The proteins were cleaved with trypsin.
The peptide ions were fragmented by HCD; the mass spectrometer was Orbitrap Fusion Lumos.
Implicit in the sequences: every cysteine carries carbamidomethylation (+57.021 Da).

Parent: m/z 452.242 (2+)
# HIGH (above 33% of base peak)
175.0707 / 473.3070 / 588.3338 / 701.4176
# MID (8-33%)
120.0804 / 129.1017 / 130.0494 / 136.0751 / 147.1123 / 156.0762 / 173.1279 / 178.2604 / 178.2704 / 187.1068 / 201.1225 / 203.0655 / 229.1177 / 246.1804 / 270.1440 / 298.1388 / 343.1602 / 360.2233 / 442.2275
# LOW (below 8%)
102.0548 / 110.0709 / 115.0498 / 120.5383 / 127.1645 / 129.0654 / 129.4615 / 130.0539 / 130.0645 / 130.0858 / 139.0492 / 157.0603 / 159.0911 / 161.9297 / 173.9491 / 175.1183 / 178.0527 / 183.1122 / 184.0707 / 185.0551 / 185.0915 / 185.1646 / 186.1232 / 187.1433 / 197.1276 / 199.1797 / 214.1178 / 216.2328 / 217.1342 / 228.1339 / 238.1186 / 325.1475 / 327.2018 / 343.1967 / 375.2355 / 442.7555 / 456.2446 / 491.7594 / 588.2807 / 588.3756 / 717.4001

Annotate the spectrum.
y5 588.3338 | a2 175.0707 | y6 701.4176 | y4 473.3070 | internal DIN 343.1602 | b2 203.0655 | y3 360.2233 | y1 147.1123 | internal SL-CO 173.1279 | internal SL 201.1225 | y1-H2O 129.1017 | y2 246.1804 | b3-H2O 298.1388 | internal LD 229.1177 | internal DINV 442.2275 | internal IN 228.1339 | internal LDIN 456.2446 | y1-NH3 130.0858 | internal NV 214.1178 | y3-NH3 343.1967 | internal NV-CO 186.1232 | internal SL-H2O 183.1122 | b2-H2O 185.0551 | internal INV 327.2018

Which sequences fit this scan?
1. DSLDINVK (99%)